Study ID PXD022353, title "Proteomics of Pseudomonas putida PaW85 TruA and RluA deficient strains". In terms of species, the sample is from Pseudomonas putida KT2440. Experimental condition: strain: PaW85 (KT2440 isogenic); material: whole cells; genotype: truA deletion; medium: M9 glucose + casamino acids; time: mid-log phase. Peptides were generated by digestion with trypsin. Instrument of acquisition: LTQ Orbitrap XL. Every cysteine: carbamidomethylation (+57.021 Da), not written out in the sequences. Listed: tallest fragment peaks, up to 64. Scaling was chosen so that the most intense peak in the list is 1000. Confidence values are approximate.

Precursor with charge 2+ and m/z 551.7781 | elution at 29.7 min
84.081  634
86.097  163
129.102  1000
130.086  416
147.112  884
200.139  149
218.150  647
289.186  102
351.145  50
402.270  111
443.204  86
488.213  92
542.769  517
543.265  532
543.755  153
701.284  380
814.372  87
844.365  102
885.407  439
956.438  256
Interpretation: QADRDDIAAK
Confidence in the match: 0.90
Precursor mass error: +0.2 ppm
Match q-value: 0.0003
From protein: Fe-S oxidoreductase (PP_0800, Q88PP8)
Position in protein: 164-173
Order taken from the database: Q1-D6
Peak identities: 129.102 (y(1)-H2O), 147.112 (y(1)), 218.150 (y(2)), 84.081 (immonium K-NH3), 543.265 (parent-NH3²⁺), 542.769 (parent-H2O²⁺), 885.407 (b(8)), 130.086 (y(1)-NH3), 701.284 (b(6)), 956.438 (b(9)), 86.097 (immonium L/I), 200.139 (y(2)-H2O), 402.270 (y(4)), 289.186 (y(3)), 814.372 (b(7)), 443.204 (b(8)²⁺), 351.145 (b(6)²⁺)